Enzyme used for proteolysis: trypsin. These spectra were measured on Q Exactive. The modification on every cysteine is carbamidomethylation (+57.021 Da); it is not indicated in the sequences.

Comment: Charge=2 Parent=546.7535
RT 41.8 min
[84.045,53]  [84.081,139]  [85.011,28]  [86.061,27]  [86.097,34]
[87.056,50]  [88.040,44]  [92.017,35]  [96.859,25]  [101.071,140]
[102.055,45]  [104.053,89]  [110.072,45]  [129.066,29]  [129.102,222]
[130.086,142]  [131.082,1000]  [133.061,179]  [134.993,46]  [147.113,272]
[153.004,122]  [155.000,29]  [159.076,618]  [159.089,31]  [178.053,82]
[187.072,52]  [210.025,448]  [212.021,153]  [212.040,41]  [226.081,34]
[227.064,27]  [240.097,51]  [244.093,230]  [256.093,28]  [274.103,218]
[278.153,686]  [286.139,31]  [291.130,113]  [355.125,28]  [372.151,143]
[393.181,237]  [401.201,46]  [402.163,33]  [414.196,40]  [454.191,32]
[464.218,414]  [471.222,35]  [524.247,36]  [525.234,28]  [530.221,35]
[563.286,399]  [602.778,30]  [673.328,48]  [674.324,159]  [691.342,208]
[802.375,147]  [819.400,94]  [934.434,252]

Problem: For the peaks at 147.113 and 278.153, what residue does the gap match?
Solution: The match is methionine (M): gap 131.040, residue mass 131.040.

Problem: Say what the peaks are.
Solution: immonium Q-NH3 (84.045) | immonium K-NH3 (84.081) | immonium D (88.040) | immonium Q (101.071) | immonium M (104.053) | y1-H2O (129.102) | y1-NH3 (130.086) | a2 (131.082) | y1 (147.113) | b2 (159.076) | int AD (187.072) | int DQ (244.093) | b3-H2O (256.093) | b3 (274.103) | y2 (278.153) | int VAD (286.139) | int DQQ (372.151) | y3 (393.181) | y7-H2O(2+) (401.201) | b4 (402.163) | int QVAD (414.196) | y4 (464.218) | int DQQV (471.222) | b5 (530.221) | y5 (563.286) | y6-H2O (673.328) | y6-NH3 (674.324) | y6 (691.342) | y7-NH3 (802.375) | y7 (819.400) | y8 (934.434)

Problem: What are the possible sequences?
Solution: SADQQVADMK (confidence 99%)

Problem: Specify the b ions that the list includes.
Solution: b2, b3, b4 and b5.

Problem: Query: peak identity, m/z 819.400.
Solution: The peak at m/z 819.400 is the ion y7, which here means the last 7 residues (QQVADMK), charge 1+.

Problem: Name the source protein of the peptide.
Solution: COP1-interactive protein 1 (CIP1, F4JZY1), residues 689 to 698; number of other genes with the same peptide: 4.